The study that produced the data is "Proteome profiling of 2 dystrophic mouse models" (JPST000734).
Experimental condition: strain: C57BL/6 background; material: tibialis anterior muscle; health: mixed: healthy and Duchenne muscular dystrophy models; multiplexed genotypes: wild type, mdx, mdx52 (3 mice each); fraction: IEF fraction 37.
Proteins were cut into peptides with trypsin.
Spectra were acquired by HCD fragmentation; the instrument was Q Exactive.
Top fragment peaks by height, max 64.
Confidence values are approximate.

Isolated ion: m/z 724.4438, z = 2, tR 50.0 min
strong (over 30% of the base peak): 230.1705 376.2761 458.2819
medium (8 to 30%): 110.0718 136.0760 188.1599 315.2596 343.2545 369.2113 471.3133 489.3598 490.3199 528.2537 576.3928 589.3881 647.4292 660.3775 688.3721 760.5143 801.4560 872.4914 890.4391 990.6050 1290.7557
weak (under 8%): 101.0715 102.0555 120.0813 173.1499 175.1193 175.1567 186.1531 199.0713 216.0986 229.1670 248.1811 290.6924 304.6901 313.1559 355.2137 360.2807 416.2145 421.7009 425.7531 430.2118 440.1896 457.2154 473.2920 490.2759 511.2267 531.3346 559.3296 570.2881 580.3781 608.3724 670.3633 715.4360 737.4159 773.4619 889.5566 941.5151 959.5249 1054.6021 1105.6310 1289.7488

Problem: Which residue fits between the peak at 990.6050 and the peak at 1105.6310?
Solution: Difference 115.0260, in line with aspartate (D) (residue mass 115.0269).

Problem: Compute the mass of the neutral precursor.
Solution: With 1.00728 as the proton mass, (m/z − 1.00728) × 2 = 1446.873 Da.

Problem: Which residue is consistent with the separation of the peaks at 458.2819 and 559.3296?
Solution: That is a gap of 101.0477, so it matches threonine (T) (residue mass 101.0477).

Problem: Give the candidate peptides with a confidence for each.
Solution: [TMT6plex]-IDTEIASLK[TMT6plex]
Estimated probability: 99%

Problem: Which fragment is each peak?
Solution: 102.06: immonium E | 230.17: cleaved tag | 315.26: a1 | 343.25: b1 | 376.28: y1 | 458.28: b2 | 489.36: y2 | 531.33: a3 | 559.33: b3 | 576.39: y3 | 647.43: y4 | 660.38: a4 | 670.36: b4-18 | 688.37: b4 | 715.44: prec-18^2 | 760.51: y5 | 773.46: a5 | 801.46: b5 | 872.49: b6 | 889.56: y6 | 941.52: b7-18 | 959.52: b7 | 990.61: y7 | 1054.60: b8-18 | 1105.63: y8

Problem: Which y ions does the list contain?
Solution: y1, y2, y3, y4, y5, y6, y7 and y8.

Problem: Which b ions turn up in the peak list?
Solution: b1, b2, b3, b4, b5, b6 and b7.